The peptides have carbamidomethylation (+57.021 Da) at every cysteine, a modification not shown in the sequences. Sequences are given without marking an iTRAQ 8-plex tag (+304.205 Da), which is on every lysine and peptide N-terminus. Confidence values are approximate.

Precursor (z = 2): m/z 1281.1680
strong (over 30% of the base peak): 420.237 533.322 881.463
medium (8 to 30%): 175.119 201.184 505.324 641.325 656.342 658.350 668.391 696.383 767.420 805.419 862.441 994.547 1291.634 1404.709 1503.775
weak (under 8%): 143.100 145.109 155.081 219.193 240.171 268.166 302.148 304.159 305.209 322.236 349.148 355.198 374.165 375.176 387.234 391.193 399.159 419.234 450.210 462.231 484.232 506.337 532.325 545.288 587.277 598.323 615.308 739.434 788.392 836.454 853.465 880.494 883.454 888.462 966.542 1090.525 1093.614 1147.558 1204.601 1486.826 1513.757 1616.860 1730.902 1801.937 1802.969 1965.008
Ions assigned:
420.237: b1
881.463: b5
533.322: b2
696.383: b3
658.350: y6
767.420: b4
175.119: y1
668.391: a3
994.547: b6
1404.709: y14-CH4SO
505.324: a2
1503.775: y15-CH4SO
641.325: y6-NH3
805.419: y7
1093.614: b7
1730.902: y17-CH4SO
1801.937: y18-CH4SO
391.193: y3
155.081: int. PG
1616.860: y16-CH4SO
788.392: y7-NH3
853.465: a5
302.148: int. FPG
305.209: cleaved tag
304.159: y2
374.165: y3-NH3
268.166: int. PGI
1965.008: y19-CH4SO
355.198: int. PGIS
349.148: int. YAN
462.231: int. LYAN
Best match: DLYANIVLSGGTTM[Oxidation]FPGISER (firm, 99%)
PTMs: oxidation on M14; Mass error: +2.5 ppm; Backbone bonds with an ion: 12 of 20; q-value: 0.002; Precursor neutral mass: 2560.321 Da; Order taken from the database: L8-M14, P16-I18

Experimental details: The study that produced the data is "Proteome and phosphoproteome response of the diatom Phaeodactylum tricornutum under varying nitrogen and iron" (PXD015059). Biological source: Phaeodactylum tricornutum. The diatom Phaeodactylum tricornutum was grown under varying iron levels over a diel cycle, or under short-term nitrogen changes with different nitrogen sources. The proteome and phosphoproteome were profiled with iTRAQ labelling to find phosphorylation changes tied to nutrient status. Conditions of this sample: material: cells. Cleaved with trypsin. The data come from LTQ Orbitrap Velos.